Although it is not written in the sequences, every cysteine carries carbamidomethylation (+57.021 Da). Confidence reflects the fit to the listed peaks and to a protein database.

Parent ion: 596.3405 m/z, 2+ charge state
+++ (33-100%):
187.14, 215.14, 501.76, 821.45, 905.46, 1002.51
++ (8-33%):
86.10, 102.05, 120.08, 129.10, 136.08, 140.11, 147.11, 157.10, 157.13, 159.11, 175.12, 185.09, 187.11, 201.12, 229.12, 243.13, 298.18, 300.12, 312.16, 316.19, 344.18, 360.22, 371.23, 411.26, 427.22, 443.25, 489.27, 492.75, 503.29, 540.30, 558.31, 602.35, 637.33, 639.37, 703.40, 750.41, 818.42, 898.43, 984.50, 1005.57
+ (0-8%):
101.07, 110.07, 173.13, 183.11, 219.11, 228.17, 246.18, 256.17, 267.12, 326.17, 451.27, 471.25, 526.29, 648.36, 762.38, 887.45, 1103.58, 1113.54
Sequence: SVK(+56.03)ALADYIR - 0.90
PTMs: propionylation on K3
Formula: C54H90N14O16
Error: +0.4 ppm
Intensity explained: 20%
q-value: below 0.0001
Residues the ladder does not order: S1-V2, A6-D7, Y8-I9
Peak labels: immonium L/I = 86.10; immonium Y = 136.08; a2 = 159.11; y1 = 175.12; b2 = 187.11; b3 = 371.23; y3 = 451.27; y8++ = 503.29; y5 = 637.33; y6 = 750.41; y7 = 821.45; b8-NH3 = 887.45; y8 = 1005.57

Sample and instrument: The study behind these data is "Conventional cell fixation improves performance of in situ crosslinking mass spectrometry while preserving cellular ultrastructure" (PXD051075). The study's record names Escherichia coli and Homo sapiens. Recorded for this sample: strain: A549; material: cells; treatment: no fixation; dose: 1 mM labeling reagent; time: 30 min labeling; medium: Ham's F-12K with 10% FBS. The digest was prepared with trypsin. The measurements used Orbitrap Eclipse as the mass spectrometer and HCD for fragmentation.